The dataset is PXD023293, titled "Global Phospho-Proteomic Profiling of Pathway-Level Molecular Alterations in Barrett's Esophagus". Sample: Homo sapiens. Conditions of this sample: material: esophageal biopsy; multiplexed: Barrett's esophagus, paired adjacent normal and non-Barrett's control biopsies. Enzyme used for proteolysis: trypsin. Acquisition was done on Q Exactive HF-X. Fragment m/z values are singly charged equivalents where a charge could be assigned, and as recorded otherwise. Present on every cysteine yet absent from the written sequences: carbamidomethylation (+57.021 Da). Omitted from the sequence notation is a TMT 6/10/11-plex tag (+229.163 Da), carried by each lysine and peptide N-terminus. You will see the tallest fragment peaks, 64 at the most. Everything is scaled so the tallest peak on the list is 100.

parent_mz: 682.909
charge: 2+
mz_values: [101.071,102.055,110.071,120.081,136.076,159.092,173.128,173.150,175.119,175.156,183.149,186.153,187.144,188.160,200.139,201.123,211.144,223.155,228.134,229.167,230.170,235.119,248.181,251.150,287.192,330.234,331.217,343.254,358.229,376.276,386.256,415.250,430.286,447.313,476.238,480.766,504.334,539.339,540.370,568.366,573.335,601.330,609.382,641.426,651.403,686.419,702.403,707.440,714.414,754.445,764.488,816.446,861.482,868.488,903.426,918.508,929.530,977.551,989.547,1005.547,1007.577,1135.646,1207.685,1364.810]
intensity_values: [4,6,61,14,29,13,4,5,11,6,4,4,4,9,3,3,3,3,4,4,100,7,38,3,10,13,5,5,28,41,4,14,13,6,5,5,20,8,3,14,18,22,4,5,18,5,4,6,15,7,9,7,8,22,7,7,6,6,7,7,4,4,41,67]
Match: GAGWLFGAK [high, 99%]
Modifications: only the fixed ones
Calculated monoisotopic mass: 1363.8018 Da
Protein match: Serine/threonine-protein phosphatase 6 catalytic subunit (PPP6C, O00743)
Residues: 211-219
Precursor neutral mass: 1363.803 Da
Assigned peaks: 230.170 whole tag; 1364.810 precursor; 376.276 y1; 358.229 b2; 601.330 b4; 504.334 y3; 573.335 a4; 651.403 y4; 714.414 b5; 415.250 b3; 120.081 immonium F; 430.286 y2-NH3; 330.234 a2; 159.092 immonium W; 287.192 b1; 764.488 y5; 861.482 b6; 989.547 b8; 918.508 b7; 447.313 y2; 686.419 a5